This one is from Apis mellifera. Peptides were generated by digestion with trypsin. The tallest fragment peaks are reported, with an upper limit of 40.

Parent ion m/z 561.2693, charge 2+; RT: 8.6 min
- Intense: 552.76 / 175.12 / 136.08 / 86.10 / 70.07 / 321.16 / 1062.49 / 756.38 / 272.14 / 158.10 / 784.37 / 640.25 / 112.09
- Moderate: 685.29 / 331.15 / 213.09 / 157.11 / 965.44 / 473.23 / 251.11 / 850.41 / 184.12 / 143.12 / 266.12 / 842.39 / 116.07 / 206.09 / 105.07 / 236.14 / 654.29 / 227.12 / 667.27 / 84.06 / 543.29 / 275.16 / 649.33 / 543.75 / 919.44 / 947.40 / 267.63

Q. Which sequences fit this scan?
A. RDYYSVYR
Conf.: high, 99%
Could also be: n/a

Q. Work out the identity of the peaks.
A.
* 112.09 = Imm-R-NH3
* 136.08 = Imm-Y
* 157.11 = y1-H2O
* 158.10 = y1-NH3
* 175.12 = y1
* 272.14 = b2
* 321.16 = y2-NH3
* 552.76 = precursor-NH3++
* 685.29 = b5
* 756.38 = a6
* 784.37 = b6
* 850.41 = y6
* 965.44 = y7

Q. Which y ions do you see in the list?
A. y1, y6 and y7.